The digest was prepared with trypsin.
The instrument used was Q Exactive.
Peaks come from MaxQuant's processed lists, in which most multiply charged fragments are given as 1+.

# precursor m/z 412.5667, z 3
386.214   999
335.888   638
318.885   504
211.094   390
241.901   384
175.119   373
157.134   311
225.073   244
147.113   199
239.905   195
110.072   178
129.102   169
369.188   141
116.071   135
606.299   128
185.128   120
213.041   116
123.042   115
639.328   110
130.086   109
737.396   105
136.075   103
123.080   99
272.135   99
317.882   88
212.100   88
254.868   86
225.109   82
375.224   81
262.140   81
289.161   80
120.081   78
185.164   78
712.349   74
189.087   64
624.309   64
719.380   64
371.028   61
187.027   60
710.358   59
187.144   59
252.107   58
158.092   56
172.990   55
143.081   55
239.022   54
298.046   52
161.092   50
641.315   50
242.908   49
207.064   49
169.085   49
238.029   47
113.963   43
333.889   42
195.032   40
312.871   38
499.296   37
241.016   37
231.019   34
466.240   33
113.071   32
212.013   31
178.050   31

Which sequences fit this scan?
LTHNASLIPNR
Chance of being right: 99%

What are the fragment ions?
110.072,imm(H)
158.092,y1-NH3
175.119,y1
187.144,a2
225.109,b4-NH3^2
272.135,y2-NH3
289.161,y2
369.188,y3-NH3
386.214,y3
466.240,b4
499.296,y4
606.299,b6-H2O
624.309,b6
719.380,b7-H2O
737.396,b7

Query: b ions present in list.
b4, b6 and b7.

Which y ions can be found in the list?
y1, y2, y3 and y4.

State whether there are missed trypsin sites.
Zero.